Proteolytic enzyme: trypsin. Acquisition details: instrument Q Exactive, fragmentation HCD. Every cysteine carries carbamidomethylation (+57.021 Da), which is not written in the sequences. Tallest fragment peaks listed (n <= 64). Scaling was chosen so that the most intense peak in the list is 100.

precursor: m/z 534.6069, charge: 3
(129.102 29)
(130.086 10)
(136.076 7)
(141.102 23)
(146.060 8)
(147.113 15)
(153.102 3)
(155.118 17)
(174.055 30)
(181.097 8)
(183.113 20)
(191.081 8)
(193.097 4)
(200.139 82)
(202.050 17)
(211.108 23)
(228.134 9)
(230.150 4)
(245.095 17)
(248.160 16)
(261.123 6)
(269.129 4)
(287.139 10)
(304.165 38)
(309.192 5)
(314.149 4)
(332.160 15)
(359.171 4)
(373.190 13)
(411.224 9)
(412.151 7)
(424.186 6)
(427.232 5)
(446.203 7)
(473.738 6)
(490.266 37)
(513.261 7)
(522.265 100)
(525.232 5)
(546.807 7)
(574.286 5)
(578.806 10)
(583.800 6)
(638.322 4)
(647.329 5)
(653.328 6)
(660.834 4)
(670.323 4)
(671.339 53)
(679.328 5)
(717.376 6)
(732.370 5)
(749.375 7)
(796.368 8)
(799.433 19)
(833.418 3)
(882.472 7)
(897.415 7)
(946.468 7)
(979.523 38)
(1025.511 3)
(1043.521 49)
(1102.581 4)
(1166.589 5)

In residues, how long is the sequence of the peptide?
Peptide length = 12 residues.

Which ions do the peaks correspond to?
147.11,y1
248.16,y2
411.22,y3
574.29,y4
671.34,y5
799.43,y6
946.47,y7
473.74,y7++
1043.52,y8
522.27,y8++
578.81,y9++
228.13,b2
446.20,b3
129.10,y1-H2O
130.09,y1-NH3
230.15,y2-H2O
653.33,y5-H2O
882.47,y7-CH4SO
979.52,y8-CH4SO
1025.51,y8-H2O
490.27,y8-CH4SO++
513.26,y8-H2O++
546.81,y9-CH4SO++
679.33,y10-NH3++
211.11,b2-NH3
638.32,b5-H2O
200.14,a2
245.10,int(PM[+15.9949])
261.12,int(PY)
304.17,int(IW[+31.9898]-CO)
332.16,int(IW[+31.9898])
373.19,int(PM[+15.9949]K)
424.19,int(PYY)
525.23,int(PYYT)
796.37,int(PM[+15.9949]KPYY)
136.08,Y immonium

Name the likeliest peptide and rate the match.
#1 NIW[+31.9898]IPM[+15.9949]KPYYTK (90%)

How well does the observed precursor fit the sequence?
We calculate m/z 534.6059, so the error is +1.8 ppm.

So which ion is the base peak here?
Peak at m/z 522.265, assigned y8++: the last 8 residues (PMKPYYTK), charge 2+.

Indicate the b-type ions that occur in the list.
b2 and b3.

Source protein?
ATP synthase F(0) complex subunit j, mitochondrial (ATP5MJ, P56378), residues 8 to 19.